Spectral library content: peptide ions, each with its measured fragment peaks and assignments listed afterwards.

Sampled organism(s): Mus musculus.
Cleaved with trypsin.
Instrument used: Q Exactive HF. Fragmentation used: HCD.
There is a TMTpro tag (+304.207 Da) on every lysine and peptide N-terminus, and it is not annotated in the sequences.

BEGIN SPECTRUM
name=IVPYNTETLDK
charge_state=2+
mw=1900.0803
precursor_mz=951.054
mass | Relative intensity | ion
111.4415 | 4 | 
118.8605 | 4 | 
119.5999 | 4 | 
141.2501 | 4 | 
142.6086 | 5 | 
143.7073 | 4 | 
144.7808 | 4 | 
156.1866 | 4 | 
178.1739 | 4 | 
185.9713 | 4 | 
193.4998 | 4 | 
193.8273 | 4 | 
193.9042 | 4 | 
206.2311 | 4 | 
229.6632 | 4 | 
230.1711 | 8 | 
230.7390 | 5 | 
233.1809 | 4 | 
302.8340 | 21 | 
305.2151 | 38 | tag ion
332.6469 | 5 | 
332.9618 | 4 | 
354.7746 | 11 | 
354.7863 | 10 | 
375.1679 | 8 | internal-PYN
390.3046 | 30 | a1
417.2986 | 7 | 
418.2997 | 100 | b1
451.3217 | 40 | y1
463.6596 | 5 | 
476.2339 | 5 | 
517.3688 | 84 | b2
566.3505 | 17 | y2
607.7240 | 5 | 
688.2979 | 7 | 
777.8558 | 5 | 
780.4836 | 10 | y4
1007.3914 | 7 | 
1010.5724 | 6 | y6
1064.3522 | 5 | 
1124.6141 | 5 | y7
1384.7336 | 20 | y9
1419.1259 | 15 | 
1516.0942 | 5 | 
1568.0417 | 6 | 
1695.2354 | 5 | 
1739.9629 | 6 | 
END SPECTRUM
Match probability: 99%